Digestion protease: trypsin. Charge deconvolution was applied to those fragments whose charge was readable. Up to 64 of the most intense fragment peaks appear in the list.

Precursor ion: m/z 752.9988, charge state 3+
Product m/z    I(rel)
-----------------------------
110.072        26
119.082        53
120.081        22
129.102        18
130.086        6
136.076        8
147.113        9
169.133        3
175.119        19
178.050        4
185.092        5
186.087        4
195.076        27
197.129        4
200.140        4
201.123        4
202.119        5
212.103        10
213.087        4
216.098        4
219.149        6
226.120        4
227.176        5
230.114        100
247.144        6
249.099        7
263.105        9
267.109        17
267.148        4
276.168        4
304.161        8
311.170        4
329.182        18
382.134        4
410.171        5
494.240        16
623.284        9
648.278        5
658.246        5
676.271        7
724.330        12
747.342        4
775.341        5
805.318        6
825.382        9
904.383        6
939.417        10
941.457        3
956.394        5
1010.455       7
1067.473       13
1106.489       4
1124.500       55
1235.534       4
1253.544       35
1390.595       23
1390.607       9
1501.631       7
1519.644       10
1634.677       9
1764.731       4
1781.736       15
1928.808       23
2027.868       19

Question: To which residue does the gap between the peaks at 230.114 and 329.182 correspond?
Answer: The residue mass of valine (V) is 99.068, which matches the gap of 99.068.

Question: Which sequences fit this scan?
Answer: TQVFFDEHEGGANTTESMTR
How sure: very high

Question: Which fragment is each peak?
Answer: 110.072 (imm. H), 120.081 (imm. F), 175.119 (y(1)), 186.087 (internal AN), 202.119 (a(2)), 212.103 (b(2)-H2O), 213.087 (b(2)-NH3), 216.098 (internal NT), 219.149 (internal VF-CO), 230.114 (b(2)), 247.144 (internal VF), 249.099 (internal EH-H2O), 267.109 (internal EH), 276.168 (y(2)), 311.170 (b(3)-H2O), 329.182 (b(3)), 382.134 (internal DEH), 410.171 (internal FFD), 494.240 (y(4)), 623.284 (y(5)), 724.330 (y(6)), 825.382 (y(7)), 939.417 (y(8)), 956.394 (y(17)-NH3++), 1010.455 (y(9)), 1067.473 (y(10)), 1106.489 (y(11)-H2O), 1124.500 (y(11)), 1235.534 (y(12)-H2O), 1253.544 (y(12)), 1390.607 (y(13)), 1501.631 (y(14)-H2O), 1519.644 (y(14)), 1764.731 (y(16)-NH3), 1781.736 (y(16)), 1928.808 (y(17)), 2027.868 (y(18))

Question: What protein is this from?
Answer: V-type proton ATPase subunit a (LOC118268468, A0A9R0F6C3, Spodoptera frugiperda), residues 136 to 155; number of other genes with the same peptide: 2.

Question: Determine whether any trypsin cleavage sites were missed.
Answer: No, none.

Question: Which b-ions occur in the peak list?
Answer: b2 and b3.